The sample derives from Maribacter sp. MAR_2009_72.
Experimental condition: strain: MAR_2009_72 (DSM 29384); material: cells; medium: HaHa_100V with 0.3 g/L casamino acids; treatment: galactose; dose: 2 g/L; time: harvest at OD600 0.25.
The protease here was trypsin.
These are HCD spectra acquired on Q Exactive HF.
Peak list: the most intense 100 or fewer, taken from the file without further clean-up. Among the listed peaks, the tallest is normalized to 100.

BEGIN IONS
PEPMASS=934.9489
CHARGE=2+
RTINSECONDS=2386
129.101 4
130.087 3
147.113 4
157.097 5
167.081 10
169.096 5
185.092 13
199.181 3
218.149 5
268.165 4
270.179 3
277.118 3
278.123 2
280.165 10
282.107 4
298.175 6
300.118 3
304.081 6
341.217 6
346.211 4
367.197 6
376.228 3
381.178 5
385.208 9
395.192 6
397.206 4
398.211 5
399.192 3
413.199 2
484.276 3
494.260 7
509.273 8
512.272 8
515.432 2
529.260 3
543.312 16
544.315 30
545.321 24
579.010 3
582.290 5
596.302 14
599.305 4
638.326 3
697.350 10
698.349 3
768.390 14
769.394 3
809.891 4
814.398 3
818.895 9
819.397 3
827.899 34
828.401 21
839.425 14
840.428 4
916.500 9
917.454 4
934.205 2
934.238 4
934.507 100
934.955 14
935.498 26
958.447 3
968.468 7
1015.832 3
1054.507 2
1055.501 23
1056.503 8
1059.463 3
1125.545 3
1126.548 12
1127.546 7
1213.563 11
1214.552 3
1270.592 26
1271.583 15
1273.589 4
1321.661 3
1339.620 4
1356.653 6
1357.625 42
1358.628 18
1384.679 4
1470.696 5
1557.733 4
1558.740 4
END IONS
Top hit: VDPSLSGSASQ[+0.9840]AATSYQAK
Certainty: 0.99
PTMs: deamidation on Q11
Formula: C78H125N21O32
Precursor mass error: +1.8 ppm
Intensity explained: 55%
Bonds covered: 17 of 18
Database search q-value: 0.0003
Observed mass: 1867.883 Da
Marked peaks:
147.113	y1
218.149	y2
346.211	y3
509.273	y4
596.302	y5
697.350	y6
768.390	y7
839.425	y8
968.468	y9
1055.501	y10
1126.548	y11
1213.563	y12
1270.592	y13
1357.625	y14
1470.696	y15
1557.733	y16
827.899	y17 2+
399.192	b4
512.272	b5
599.305	b6
814.398	b9
1273.589	b14
129.101	y1-H2O
130.087	y1-NH3
1339.620	y14-H2O
818.895	y17-H2O 2+
381.178	b4-H2O
494.260	b5-H2O
484.276	a5
157.097	PS-CO internal
167.081	PS-H2O internal
185.092	PS internal
280.165	PSL-H2O internal
282.107	DPS-H2O internal
298.175	PSL internal
300.118	DPS internal
385.208	PSLS internal
529.260	PSLSGS internal
698.349	y6 M+1
769.394	y7 M+1
819.397	y17-H2O 2+ M+1
828.401	y17 2+ M+1
840.428	y8 M+1
1056.503	y10 M+1
1127.546	y11 M+1
1358.628	y14 M+1
1558.740	y16 M+1